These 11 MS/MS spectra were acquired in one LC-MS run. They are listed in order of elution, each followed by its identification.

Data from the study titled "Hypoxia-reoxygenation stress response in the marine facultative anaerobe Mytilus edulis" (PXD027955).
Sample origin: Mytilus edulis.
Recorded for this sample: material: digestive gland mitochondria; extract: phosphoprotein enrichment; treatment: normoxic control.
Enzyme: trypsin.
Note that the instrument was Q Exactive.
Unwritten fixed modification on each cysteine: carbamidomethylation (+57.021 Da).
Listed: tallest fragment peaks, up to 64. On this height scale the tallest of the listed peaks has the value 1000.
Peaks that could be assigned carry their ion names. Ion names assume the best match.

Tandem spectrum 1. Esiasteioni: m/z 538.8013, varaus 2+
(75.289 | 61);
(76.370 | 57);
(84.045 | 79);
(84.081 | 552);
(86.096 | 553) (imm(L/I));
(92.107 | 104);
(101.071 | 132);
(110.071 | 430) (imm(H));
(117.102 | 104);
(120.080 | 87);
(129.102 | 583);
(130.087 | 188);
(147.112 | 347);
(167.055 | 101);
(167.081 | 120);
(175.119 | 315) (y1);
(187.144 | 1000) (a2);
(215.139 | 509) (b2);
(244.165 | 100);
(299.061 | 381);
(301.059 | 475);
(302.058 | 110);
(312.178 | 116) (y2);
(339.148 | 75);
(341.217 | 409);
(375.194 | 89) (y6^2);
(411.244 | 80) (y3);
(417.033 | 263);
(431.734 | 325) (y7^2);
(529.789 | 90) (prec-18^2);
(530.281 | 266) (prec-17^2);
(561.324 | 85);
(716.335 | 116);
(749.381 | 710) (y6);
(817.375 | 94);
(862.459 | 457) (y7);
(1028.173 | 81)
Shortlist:
* TLISNHVHR [high]

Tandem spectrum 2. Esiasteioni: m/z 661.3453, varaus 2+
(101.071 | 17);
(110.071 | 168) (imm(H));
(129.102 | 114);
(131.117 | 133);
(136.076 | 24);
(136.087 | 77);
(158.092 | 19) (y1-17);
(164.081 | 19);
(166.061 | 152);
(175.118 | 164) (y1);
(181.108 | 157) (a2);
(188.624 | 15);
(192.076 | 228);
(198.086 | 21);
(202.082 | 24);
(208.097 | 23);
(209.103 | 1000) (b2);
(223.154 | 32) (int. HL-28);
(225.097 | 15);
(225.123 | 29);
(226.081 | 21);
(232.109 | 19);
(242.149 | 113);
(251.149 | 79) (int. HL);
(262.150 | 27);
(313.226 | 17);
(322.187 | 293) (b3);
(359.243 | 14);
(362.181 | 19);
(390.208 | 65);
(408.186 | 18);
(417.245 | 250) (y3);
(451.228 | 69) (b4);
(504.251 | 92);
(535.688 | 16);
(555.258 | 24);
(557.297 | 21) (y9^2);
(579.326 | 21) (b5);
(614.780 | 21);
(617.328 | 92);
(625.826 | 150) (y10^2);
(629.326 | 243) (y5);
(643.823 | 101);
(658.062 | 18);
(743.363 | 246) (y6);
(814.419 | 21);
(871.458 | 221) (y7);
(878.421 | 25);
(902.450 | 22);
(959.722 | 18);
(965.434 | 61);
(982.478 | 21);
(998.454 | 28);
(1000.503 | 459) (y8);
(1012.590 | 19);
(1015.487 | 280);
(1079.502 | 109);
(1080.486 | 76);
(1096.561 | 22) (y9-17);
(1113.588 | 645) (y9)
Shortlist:
* AHLEKNPDLER [high]

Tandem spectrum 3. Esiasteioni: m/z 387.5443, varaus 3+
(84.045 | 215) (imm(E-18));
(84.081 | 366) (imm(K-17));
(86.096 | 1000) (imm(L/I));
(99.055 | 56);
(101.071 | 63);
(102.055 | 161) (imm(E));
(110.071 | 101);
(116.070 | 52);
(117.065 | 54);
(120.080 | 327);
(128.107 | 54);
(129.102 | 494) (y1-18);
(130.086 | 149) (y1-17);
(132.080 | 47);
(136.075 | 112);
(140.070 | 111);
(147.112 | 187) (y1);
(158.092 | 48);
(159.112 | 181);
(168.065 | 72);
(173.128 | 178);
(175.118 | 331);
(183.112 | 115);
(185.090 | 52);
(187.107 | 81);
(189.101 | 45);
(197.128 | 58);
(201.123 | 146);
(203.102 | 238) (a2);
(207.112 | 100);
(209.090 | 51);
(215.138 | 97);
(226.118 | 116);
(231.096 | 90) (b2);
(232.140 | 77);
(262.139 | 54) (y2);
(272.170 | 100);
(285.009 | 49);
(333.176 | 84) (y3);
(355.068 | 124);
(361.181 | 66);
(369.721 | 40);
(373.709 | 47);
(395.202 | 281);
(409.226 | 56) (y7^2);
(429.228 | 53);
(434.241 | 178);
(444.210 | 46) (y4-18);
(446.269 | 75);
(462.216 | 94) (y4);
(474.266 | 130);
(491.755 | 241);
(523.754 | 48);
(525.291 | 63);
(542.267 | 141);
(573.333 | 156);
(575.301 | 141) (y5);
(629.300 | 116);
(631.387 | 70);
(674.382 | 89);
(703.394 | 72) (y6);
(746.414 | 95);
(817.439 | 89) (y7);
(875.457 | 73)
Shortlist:
* TEINKLEADK [high]

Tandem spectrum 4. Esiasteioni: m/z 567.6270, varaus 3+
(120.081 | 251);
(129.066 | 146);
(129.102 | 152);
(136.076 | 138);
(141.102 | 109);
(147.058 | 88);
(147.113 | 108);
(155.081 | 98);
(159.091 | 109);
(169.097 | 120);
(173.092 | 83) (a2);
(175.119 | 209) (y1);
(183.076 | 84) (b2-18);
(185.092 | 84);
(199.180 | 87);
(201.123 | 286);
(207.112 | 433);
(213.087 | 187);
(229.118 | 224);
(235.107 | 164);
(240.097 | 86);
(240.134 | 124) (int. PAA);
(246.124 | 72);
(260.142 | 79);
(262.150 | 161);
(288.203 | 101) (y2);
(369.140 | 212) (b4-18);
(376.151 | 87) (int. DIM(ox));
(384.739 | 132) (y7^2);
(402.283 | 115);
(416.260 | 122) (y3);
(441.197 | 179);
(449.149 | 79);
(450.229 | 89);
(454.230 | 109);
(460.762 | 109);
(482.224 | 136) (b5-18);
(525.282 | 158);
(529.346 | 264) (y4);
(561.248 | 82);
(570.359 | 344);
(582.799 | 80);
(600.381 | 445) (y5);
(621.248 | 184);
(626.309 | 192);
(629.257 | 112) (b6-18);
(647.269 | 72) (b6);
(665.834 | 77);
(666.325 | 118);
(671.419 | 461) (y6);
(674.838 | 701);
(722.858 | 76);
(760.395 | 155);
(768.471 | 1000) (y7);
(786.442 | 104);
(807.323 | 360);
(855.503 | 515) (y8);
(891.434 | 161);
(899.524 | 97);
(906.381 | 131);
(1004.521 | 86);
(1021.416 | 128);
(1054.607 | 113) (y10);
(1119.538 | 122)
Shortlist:
* EAADIM(ox)AQSPAAIQLR [high]

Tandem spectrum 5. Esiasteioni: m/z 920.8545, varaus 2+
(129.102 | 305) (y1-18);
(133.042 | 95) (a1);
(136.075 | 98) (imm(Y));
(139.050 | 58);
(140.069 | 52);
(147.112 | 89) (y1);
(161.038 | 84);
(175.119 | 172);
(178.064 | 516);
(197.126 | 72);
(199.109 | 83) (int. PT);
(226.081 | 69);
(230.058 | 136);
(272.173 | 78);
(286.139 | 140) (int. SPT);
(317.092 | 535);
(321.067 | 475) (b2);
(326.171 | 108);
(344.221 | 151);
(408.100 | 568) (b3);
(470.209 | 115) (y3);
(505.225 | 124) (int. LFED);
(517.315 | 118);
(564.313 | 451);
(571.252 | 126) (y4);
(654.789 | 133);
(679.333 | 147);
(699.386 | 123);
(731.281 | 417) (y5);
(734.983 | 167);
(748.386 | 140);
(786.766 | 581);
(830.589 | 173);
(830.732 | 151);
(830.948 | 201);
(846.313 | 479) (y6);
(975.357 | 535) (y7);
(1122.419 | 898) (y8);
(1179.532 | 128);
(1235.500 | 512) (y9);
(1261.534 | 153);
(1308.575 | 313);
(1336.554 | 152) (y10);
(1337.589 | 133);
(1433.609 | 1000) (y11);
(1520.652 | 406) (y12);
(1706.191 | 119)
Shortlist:
* CCSPTLFEDCTCYK [high]

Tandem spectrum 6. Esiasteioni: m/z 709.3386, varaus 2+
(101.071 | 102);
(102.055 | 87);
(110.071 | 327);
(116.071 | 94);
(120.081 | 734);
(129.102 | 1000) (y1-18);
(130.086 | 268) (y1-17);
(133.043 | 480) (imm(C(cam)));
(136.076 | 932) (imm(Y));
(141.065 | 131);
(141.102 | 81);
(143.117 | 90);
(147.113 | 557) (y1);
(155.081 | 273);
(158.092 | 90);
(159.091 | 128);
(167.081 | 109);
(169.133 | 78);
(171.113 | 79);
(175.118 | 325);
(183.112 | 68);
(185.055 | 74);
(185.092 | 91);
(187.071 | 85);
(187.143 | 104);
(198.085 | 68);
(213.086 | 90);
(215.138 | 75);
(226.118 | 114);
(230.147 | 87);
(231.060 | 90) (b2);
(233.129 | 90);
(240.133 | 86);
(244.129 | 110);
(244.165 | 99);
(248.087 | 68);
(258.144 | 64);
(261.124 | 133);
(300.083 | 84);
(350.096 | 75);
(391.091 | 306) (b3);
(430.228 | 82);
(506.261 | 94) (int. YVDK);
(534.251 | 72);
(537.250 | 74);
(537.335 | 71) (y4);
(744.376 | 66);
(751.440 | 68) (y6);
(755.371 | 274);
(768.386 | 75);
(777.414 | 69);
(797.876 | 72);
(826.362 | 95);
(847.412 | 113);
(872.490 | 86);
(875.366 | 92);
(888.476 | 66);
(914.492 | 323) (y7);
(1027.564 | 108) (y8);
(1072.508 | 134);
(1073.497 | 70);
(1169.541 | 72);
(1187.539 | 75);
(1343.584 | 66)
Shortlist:
* DDCLYVDKYVK [high]

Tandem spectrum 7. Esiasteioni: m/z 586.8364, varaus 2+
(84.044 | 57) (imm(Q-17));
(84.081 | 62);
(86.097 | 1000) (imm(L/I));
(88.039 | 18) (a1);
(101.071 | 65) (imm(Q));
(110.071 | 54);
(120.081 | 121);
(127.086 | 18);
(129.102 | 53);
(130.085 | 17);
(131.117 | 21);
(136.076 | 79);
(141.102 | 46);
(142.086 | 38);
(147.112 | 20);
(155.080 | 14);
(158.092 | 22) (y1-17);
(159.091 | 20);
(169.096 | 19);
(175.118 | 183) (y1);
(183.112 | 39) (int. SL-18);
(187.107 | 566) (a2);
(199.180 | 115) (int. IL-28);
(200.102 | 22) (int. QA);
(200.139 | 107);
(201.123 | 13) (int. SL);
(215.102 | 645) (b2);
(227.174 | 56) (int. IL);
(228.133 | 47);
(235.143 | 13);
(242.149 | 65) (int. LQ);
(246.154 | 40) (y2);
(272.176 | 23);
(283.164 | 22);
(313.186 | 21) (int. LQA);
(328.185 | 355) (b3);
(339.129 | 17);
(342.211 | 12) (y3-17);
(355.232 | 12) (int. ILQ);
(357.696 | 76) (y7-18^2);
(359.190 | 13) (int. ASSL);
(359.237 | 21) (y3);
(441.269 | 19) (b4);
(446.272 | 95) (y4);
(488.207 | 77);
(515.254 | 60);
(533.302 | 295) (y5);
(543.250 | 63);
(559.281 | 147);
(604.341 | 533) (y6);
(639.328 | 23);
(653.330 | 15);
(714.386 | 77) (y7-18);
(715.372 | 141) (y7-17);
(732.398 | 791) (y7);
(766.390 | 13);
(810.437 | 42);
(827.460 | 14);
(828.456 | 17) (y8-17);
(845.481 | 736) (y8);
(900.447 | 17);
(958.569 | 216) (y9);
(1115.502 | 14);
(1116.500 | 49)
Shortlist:
* DVILQASSLAR [high]

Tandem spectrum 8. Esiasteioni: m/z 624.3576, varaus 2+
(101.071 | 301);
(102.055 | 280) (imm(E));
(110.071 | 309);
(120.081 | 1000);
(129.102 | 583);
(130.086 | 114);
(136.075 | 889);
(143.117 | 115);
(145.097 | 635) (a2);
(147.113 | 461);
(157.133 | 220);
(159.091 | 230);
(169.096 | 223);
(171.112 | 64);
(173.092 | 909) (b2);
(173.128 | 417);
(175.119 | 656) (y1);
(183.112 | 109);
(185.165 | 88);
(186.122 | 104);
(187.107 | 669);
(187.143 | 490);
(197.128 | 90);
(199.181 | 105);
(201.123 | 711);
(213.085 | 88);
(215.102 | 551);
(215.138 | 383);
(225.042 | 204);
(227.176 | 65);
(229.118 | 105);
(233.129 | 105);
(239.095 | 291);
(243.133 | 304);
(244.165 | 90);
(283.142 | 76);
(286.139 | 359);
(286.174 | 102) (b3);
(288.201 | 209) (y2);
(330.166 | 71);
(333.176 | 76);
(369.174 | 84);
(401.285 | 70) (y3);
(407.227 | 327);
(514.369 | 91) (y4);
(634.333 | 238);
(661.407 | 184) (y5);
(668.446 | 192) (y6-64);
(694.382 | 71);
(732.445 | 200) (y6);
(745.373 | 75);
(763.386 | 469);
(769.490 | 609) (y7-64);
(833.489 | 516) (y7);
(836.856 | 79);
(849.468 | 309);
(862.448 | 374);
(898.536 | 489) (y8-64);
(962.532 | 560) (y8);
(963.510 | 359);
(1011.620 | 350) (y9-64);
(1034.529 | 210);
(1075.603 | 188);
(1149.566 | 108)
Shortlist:
* TALETAM(ox)LLLR [high]
Another precursor seems to contribute: VDATVETSLGEK, 2+, precursor 624.82. Ions: 147.113 y1, 215.102 b2, 286.139 b3, 333.176 y3, 763.386 y7, 862.448 y8, 1034.529 y10, 1149.566 y11

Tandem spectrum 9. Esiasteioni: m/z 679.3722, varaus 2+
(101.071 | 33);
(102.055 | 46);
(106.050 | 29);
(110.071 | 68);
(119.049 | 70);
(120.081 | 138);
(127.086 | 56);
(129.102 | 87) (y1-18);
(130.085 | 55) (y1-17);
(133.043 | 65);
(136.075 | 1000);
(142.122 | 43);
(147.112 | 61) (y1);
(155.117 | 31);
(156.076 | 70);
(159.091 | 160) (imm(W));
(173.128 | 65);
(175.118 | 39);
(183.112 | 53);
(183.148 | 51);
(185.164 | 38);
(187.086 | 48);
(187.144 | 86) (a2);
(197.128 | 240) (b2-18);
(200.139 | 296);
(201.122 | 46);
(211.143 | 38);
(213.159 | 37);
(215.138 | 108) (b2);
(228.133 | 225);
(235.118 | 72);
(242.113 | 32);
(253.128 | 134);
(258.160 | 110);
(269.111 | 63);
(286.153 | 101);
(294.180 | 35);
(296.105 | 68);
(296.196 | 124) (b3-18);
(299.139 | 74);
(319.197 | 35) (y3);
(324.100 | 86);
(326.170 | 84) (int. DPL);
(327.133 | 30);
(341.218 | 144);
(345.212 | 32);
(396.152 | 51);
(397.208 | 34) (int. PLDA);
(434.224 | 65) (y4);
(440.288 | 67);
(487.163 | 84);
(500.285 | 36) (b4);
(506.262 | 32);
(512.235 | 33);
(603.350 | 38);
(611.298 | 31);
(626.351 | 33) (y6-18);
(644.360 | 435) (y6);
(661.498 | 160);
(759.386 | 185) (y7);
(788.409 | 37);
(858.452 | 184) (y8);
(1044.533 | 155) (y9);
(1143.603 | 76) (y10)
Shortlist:
* ITVWVDPLDATK [high]

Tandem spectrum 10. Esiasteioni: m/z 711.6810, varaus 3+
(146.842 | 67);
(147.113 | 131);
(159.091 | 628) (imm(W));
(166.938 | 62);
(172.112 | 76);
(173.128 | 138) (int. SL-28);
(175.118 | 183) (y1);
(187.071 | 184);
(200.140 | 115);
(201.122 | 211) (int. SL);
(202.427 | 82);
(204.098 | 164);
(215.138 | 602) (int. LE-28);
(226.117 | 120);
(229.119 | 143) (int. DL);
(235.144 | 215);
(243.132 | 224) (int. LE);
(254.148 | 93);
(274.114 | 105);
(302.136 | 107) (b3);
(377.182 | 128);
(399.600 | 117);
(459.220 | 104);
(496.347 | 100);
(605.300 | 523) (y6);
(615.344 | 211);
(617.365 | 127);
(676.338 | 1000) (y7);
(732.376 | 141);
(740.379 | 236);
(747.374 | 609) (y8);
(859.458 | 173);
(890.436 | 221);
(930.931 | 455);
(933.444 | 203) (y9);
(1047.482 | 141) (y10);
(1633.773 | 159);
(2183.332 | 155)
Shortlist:
* VSDDLEAGVSLNWAAGSNATR [fairly high]

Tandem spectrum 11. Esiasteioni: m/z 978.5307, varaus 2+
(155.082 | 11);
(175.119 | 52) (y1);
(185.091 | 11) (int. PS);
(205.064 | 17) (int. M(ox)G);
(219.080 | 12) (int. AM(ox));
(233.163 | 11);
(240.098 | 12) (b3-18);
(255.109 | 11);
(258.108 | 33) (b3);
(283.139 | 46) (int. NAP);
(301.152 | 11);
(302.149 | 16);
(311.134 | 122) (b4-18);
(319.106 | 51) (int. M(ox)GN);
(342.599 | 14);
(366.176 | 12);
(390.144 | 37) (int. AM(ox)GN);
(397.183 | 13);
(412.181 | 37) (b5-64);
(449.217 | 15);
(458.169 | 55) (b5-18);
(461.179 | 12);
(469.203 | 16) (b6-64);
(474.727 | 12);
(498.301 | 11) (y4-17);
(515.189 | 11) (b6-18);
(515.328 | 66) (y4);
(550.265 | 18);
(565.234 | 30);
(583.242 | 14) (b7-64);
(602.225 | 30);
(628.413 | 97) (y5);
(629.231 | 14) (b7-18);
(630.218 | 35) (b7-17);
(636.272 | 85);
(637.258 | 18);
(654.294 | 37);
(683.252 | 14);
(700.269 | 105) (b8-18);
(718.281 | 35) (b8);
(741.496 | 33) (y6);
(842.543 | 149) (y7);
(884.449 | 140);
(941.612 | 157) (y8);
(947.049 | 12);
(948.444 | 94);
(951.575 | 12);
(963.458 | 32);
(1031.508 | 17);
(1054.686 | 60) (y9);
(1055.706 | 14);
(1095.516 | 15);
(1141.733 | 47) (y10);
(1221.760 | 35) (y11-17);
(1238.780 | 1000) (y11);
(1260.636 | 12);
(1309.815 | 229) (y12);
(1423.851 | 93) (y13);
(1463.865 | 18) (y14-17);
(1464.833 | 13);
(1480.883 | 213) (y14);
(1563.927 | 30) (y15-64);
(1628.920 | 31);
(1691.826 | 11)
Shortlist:
* EGAAM(ox)GNAPSIVTILNLIR [high]
Another precursor seems to contribute: AVLTCFGDVVTPGFFTQFPTAEDIM(ox)R, 3+, precursor 979.14. Ions: 550.265 y4, 948.444 y8, 963.458 b9, 1095.516 y9